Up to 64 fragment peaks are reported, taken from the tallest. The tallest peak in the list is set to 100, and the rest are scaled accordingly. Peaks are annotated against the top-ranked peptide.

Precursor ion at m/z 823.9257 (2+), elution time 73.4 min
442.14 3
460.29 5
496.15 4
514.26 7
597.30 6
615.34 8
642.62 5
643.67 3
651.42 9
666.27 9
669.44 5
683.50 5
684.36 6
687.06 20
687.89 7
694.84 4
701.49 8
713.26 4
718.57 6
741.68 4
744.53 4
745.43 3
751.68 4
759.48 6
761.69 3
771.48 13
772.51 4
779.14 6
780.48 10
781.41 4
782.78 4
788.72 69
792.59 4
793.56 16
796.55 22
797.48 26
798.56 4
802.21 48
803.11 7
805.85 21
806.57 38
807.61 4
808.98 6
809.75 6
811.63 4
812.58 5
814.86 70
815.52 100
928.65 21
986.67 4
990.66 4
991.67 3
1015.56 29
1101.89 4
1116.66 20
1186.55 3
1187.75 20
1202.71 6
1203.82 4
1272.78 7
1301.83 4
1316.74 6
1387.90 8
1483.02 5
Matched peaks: y7 718.57, y8 815.52, y9 928.65, y10 1015.56, y11 1116.66, y12 1187.75, y13 1316.74, y14 1387.90, b4 460.29, b12 1186.55, y8-H2O 797.48, b4-H2O 442.14, b5-NH3 514.26, b6-NH3 615.34, y7-NH3 or b7-H2O 701.49, parent-H2O²⁺ 814.86
Plausible peptides:
  QMAEATSLPSGLTNVK - 99%
Modified residues: none
Calculated monoisotopic mass: 1645.8345 Da
Backbone bonds with an ion: 9 of 15
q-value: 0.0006
Residues the ladder does not order: Q1-M2, S10-L12, T13-K16

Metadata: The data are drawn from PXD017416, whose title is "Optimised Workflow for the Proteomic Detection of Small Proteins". Source species: Bacillus subtilis subsp. subtilis str. 168. Sample conditions: strain: 168 trp+; material: cells; extract: Lys-C digest; method: LTQ Orbitrap Elite, CID. Fragmentation: CID. Fragment m/z values are accurate only to about 0.5.